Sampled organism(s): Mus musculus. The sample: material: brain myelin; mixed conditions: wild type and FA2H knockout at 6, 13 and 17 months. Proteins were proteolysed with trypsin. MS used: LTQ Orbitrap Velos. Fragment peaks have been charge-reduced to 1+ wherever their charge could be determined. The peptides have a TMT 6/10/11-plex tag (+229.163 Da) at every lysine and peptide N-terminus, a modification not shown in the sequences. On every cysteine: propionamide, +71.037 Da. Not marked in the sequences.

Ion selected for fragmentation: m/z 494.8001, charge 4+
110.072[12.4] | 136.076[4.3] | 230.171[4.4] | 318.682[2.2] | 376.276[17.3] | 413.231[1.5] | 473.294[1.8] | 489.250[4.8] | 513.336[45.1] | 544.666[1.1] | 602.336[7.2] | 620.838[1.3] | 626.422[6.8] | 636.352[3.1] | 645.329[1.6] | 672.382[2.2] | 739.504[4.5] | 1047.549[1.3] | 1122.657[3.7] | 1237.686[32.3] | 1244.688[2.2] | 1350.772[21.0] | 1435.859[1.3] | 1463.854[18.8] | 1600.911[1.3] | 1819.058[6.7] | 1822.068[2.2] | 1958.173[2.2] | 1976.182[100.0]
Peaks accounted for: 376.276: y1 | 513.336: y2 | 626.422: y3 | 739.504: y4 | 544.666: y10^3 | 489.250: b3 | 602.336: b4 | 1122.657: b6 | 1237.686: b7 | 1350.772: b8 | 1463.854: b9 | 1600.911: b10 | 1435.859: a9 | 1976.182: parent | 473.294: int. KD | 636.352: int. YKD | 110.072: immonium H | 136.076: immonium Y | 230.171: intact tag
Top hit: DSGLYKDLLHK
P(correct): 99%
Mods: only the fixed ones | Precursor error: +0.1 ppm | Explained intensity: 93% | Source protein: Sodium-dependent phosphate transporter 2 (Slc20a2, Q80UP8) | Protein positions: 350-360 | Organism: Mus musculus | Residues whose order the peaks leave open: S2-G3, Y5-K6